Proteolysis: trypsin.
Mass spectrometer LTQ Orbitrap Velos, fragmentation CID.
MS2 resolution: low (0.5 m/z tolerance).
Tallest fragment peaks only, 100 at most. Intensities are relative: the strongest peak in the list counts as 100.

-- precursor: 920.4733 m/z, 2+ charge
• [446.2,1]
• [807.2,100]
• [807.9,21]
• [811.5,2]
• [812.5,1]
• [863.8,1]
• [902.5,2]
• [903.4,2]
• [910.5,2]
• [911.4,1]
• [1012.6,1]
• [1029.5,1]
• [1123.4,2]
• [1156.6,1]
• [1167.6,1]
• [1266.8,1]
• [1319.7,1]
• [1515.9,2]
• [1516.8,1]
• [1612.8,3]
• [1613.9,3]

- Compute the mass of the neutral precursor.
  First m/z − 1.00728, then × 2: 1838.932 Da.

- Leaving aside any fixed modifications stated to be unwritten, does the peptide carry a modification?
  Nope.

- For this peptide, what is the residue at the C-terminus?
  Lysine (K).

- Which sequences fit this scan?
    NLPPVYFVVSYDMPAK: 0.99

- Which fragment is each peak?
  446.2 y4; 811.5 y7; 1612.8 y14; 807.2 y14^2; 1029.5 b9; 812.5 y7 isotope; 1613.9 y14 isotope

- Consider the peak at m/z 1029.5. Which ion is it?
  mz=1029.5; ion=b9; description=the first 9 residues (NLPPVYFVV), charge 1+

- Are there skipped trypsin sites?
  None present.